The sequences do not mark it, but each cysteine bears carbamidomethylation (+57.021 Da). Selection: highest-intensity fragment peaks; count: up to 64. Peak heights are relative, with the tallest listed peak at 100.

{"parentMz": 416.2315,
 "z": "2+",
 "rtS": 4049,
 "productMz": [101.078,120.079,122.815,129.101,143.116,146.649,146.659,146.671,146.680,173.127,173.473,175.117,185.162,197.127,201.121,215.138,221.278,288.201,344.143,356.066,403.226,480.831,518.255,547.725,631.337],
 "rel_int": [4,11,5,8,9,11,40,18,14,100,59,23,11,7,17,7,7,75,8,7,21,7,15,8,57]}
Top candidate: ISLDDLR
Confidence: fair, 80%
Close rivals: SLEVEVR (speculative, 15%)
Peaks accounted for, taking the likeliest candidate: y1 at 175.117, y2 at 288.201, y3 at 403.226, y4 at 518.255, y5 at 631.337, b2 at 201.121, a2 at 173.127, internal LDD at 344.143

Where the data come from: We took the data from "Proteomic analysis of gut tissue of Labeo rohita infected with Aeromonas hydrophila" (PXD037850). Organism of origin: Labeo rohita. Experimental condition: material: intestine tissue; treatment: vehicle (PBS injection); time: 48 hours post infection. Peptides were generated by digestion with trypsin. The instrument in this experiment was Orbitrap Fusion; ions were fragmented by HCD.